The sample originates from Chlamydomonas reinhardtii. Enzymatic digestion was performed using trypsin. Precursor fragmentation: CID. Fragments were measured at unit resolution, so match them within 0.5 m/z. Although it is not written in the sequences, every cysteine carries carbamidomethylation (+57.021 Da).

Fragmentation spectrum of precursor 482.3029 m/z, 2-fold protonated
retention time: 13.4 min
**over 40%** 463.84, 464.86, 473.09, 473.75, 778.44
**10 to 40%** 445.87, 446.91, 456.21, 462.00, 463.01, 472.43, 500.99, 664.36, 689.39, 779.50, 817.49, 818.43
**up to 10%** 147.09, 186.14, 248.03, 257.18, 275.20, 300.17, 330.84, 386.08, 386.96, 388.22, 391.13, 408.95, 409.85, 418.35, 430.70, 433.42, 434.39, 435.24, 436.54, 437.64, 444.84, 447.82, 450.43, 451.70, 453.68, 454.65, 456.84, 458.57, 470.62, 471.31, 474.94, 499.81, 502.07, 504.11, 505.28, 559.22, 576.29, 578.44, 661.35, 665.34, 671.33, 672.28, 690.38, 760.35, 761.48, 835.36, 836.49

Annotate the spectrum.
147.09 [y(1)], 275.20 [y(2)], 388.22 [y(3)], 664.36 [y(5)], 778.44 [y(6)], 186.14 [b(2)], 300.17 [b(3)], 576.29 [b(5)], 689.39 [b(6)], 817.49 [b(7)], 257.18 [y(2)-H2O], 761.48 [y(6)-NH3], 559.22 [b(5)-NH3], 671.33 [b(6)-H2O], 672.28 [b(6)-NH3], 661.35 [a(6)], 473.09 [prec-H2O++], 665.34 [y(5) iso1], 690.38 [b(6) iso1], 779.50 [y(6) iso1], 818.43 [b(7) iso1]

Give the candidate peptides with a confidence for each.
- GKNYLIKK - confident

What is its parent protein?
Calreticulin (Q9STD3), residues 155 to 162.

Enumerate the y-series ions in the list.
y1, y2, y3, y5 and y6.

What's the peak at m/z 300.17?
m/z 300.17 is assigned as b(3), that is, the first 3 residues (GKN), charge 1+.

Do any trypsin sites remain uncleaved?
2 in total, after K2 and K7.